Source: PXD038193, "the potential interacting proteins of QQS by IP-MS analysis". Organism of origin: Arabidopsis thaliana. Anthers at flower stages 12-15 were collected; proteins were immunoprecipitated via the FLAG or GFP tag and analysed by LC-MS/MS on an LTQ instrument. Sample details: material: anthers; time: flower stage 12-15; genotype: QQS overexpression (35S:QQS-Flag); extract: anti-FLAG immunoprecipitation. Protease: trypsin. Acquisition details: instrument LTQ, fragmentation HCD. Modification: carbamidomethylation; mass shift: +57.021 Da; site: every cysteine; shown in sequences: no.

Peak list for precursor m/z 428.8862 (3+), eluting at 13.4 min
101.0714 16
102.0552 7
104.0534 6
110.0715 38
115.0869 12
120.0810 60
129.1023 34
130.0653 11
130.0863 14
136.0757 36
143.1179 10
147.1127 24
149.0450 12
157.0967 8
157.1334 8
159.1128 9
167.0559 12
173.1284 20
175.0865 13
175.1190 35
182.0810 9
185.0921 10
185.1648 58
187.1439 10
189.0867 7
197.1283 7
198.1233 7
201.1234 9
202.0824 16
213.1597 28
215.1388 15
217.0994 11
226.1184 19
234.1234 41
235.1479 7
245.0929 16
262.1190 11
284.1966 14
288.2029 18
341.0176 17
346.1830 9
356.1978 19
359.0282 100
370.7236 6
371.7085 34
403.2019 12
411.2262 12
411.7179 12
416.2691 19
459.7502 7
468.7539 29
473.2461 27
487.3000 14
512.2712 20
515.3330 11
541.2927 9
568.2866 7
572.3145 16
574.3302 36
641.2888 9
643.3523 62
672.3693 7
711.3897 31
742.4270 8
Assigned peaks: 175.12 [y1], 487.30 [y5], 574.33 [y6], 711.39 [y7], 356.20 [y7^2+], 468.75 [y9^2+], 512.27 [y10^2+], 262.12 [b2], 411.23 [y8-H2O^2+], 411.72 [y8-NH3^2+], 459.75 [y9-H2O^2+], 245.09 [b2-NH3], 234.12 [a2], 101.07 [imm. Q], 110.07 [imm. H], 120.08 [imm. F]
First choice: NFSPQHSAGLAR (confidence 99%)
Modifications: none | Calculated mass: 1283.6371 Da | Backbone bonds with an ion: 6 of 11 | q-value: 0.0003 | Residues whose order the peaks leave open: N1-F2, P4-Q5, A8-A11